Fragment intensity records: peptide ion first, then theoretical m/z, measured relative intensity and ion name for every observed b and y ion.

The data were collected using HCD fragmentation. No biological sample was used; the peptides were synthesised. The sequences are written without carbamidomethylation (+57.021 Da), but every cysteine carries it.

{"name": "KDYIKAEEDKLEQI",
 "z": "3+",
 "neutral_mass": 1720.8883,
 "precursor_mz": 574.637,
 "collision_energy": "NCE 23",
 "mzs": [132.1019, 260.1605, 520.2766, 601.8168, 648.3715, 658.3588, 667.3535, 731.8748, 739.8905, 795.9041, 797.4039, 874.4517],
 "intensities": [41, 9, 12, 12, 8, 10, 13, 33, 37, 53, 100, 10],
 "annotation": ["y1", "y2", "b4", "y10++", "b5", "y11++", "b11++", "b12++", "y12++", "b13++", "y13++", "y7"]}

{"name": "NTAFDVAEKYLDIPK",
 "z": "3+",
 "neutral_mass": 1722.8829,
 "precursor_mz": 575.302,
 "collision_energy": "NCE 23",
 "mzs": [147.1128, 216.0979, 244.1656, 287.1350, 293.1840, 357.2496, 374.7156, 434.2034, 438.7631, 472.2766, 503.2844, 538.8030, 585.3607, 588.3372, 645.8506, 684.3275, 719.3848, 748.4240, 754.9034, 805.4272, 876.5189, 1005.5615, 1076.5986],
 "intensities": [1, 36, 8, 4, 1, 7, 1, 1, 1, 2, 1, 4, 2, 9, 13, 1, 46, 2, 100, 9, 1, 1, 1],
 "annotation": ["y1", "b2", "y2", "b3", "y5++", "y3", "y6++", "b4", "y7++", "y4", "y8++", "y9++", "y5", "y10++", "y11++", "b12++", "y12++", "y6", "y13++", "y14++", "y7", "y8", "y9"]}

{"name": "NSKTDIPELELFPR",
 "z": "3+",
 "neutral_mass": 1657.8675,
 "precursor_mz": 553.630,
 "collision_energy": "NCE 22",
 "mzs": [175.1190, 202.0822, 266.6657, 272.1717, 330.1716, 330.1772, 331.1870, 378.6980, 387.7291, 419.2401, 443.2193, 499.7613, 500.7767, 532.3242, 546.2518, 557.3188, 564.2826, 620.8246, 659.3359, 661.3668, 729.4036, 756.3887, 772.9196, 774.4509, 885.4312, 903.4935, 998.5153, 1000.5462, 1127.5579],
 "intensities": [2, 3, 1, 19, 3, 3, 5, 12, 23, 55, 24, 24, 100, 64, 10, 1, 33, 8, 93, 71, 5, 1, 2, 34, 61, 16, 10, 10, 11],
 "annotation": ["y1", "b2", "y4++", "y2", "b6++", "b3", "y5++", "b7++", "y6++", "y3", "b8++", "b9++", "y8++", "y4", "b5", "y9++", "b10++", "b11++", "b6", "y5", "y12++", "b7", "y13++", "y6", "b8", "y7", "b9", "y8", "b10"]}

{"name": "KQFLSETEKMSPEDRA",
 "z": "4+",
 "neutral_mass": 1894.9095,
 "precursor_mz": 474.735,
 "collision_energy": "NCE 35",
 "mzs": [246.1561, 257.1608, 294.1428, 361.1830, 404.2292, 490.2256, 498.2365, 517.3133, 582.2717, 587.2784, 604.3453, 655.3265, 674.3104, 690.3090, 733.3879, 805.3509, 933.4459],
 "intensities": [26, 13, 42, 53, 100, 49, 6, 38, 26, 74, 14, 11, 62, 16, 9, 48, 13],
 "annotation": ["y2", "b2", "y5++", "y3", "b3", "y4", "y13+++", "b4", "y10++", "y5", "b5", "b11++", "y6", "y12++", "b6", "y7", "y8"]}

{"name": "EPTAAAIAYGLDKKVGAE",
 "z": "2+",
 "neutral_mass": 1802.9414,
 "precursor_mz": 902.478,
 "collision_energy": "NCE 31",
 "mzs": [148.0604, 219.0975, 227.1026, 276.1190, 328.1503, 375.1874, 399.1874, 458.7585, 470.2245, 503.2824, 540.2902, 541.2617, 575.8088, 631.3774, 654.3457, 667.8694, 703.3879, 715.3879, 725.3828, 738.9065, 746.4043, 764.9221, 789.4303, 793.4329, 828.9514, 837.9567, 859.4883, 888.4462, 916.5098, 945.4677, 1058.5516, 1079.5731, 1150.6102, 1173.5786, 1263.6943, 1301.6736, 1334.7314, 1405.7686, 1429.7686, 1476.8057, 1577.8534],
 "intensities": [12, 9, 11, 7, 12, 19, 24, 2, 51, 44, 5, 100, 8, 62, 41, 12, 11, 4, 25, 9, 23, 13, 8, 3, 8, 15, 9, 7, 56, 3, 1, 52, 86, 2, 38, 2, 33, 19, 3, 5, 3],
 "annotation": ["y1", "y2", "b2", "y3", "b3", "y4", "b4", "y9++", "b5", "y5", "y10++", "b6", "y11++", "y6", "b7", "y13++", "y14++", "b14++", "b8", "y15++", "y7", "b15++", "y16++", "b16++", "b17++", "y17++", "y8", "b9", "y9", "b10", "b11", "y10", "y11", "b12", "y12", "b13", "y13", "y14", "b14", "y15", "y16"]}

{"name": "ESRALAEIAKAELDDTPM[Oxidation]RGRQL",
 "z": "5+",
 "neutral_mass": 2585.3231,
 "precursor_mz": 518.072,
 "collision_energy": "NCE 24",
 "mzs": [132.1019, 279.1557, 291.8289, 314.6743, 325.5115, 373.1830, 379.1956, 402.1961, 435.7376, 437.2398, 439.8908, 444.2201, 487.7636, 499.9351, 545.2771, 549.2824, 557.3042, 572.9614, 602.7906, 604.3109, 610.6561, 628.3413, 635.3435, 653.6703, 659.3326, 677.3494, 691.8856, 723.8539, 724.3635, 749.3990, 757.3839, 759.3725, 806.9125, 823.4200, 858.9385, 941.5051],
 "intensities": [7, 4, 2, 4, 1, 1, 3, 2, 1, 27, 1, 4, 33, 1, 34, 13, 15, 68, 30, 2, 100, 18, 7, 78, 10, 44, 2, 4, 3, 2, 10, 18, 2, 4, 2, 1],
 "annotation": ["y1", "b5++", "y7+++", "b6++", "y8+++", "b3", "b7++", "y10+++", "b8++", "y7++", "y11+++", "b4", "y8++", "b14+++", "y9++", "y14+++", "b5", "y15+++", "y10++", "b17+++", "y16+++", "b6", "b12++", "y17+++", "y11++", "y18+++", "b13++", "y12++", "b20+++", "b14++", "b7", "y13++", "b15++", "y14++", "y15++", "b9"]}